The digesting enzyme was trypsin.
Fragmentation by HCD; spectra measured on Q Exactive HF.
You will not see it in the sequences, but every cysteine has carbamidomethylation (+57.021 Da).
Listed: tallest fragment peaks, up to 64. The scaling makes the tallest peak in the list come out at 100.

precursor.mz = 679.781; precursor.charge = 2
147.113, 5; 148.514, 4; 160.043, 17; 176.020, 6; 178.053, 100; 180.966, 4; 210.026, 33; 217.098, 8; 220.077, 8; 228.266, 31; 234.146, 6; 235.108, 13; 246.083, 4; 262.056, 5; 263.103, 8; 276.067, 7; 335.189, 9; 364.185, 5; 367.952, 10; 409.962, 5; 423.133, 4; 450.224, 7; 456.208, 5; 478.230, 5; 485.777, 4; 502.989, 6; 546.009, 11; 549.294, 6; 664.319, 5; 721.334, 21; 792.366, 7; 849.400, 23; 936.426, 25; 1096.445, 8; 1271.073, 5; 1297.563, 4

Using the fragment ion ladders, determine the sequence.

The neutral mass of the precursor (m/z 679.781, 2+) is 1357.547 Da.

Starting from water plus a proton (19.018), the y series reads from the C-terminus:
y1 147.113: +128.095 = K
y2 234.146: +87.033 = S
y3 335.189: +101.043 = T
y4 450.224: +115.035 = D
y5 549.294: +99.070 = V
y6 664.319: +115.025 = D
y7 721.334: +57.015 = G
y8 792.366: +71.032 = A
y9 849.400: +57.034 = G
y10 936.426: +87.026 = S
y11 1096.445: +160.019 = C(+57.02)
MH+ - last y ion: 262.11 = a mass that would fit D + F

Here is the b series, read from the N-terminus and starting from a proton (1.007):
b2 263.103: +262.096 = a mass that would fit D + F, or M + M
b3 423.133: +160.030 = C(+57.02)

From these steps alone: [gap 262.096]CSGAGDVDTSK.

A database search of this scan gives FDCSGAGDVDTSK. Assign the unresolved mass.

Gap 262.096 -> FD (262.095)
Total: 1357.546 Da calculated, 1357.547 Da from the precursor.

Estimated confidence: very strong, 99%
Fragment assignments: 147.113 -> y1, 234.146 -> y2, 235.108 -> a2, 263.103 -> b2, 335.189 -> y3, 423.133 -> b3, 450.224 -> y4, 549.294 -> y5, 664.319 -> y6, 721.334 -> y7, 792.366 -> y8, 849.400 -> y9, 936.426 -> y10, 1096.445 -> y11